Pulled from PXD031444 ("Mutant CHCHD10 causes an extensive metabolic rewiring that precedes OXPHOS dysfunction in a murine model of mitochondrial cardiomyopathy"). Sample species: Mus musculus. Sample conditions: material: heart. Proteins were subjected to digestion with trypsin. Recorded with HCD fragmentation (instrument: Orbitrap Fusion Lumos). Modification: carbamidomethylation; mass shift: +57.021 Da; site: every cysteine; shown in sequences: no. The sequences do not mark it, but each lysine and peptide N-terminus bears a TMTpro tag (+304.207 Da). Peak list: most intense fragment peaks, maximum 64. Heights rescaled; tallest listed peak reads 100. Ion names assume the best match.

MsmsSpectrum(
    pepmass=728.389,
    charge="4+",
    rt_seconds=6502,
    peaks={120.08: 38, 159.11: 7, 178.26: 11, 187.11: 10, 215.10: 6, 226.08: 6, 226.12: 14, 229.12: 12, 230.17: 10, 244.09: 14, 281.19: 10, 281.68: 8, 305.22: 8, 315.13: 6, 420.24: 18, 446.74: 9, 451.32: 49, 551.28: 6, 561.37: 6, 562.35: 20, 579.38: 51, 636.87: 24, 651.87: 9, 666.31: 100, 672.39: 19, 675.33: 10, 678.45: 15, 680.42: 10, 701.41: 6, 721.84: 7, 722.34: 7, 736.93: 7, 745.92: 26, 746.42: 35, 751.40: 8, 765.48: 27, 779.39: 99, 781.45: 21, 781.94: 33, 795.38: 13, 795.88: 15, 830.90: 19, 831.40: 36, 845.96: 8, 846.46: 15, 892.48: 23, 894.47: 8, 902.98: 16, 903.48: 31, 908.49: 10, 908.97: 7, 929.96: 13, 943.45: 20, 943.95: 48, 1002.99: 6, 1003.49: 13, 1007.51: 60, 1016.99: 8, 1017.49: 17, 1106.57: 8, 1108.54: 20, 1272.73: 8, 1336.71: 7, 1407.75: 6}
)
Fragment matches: no ion series assigned
Possible identities: no confident match
Neutral mass: 2909.527 Da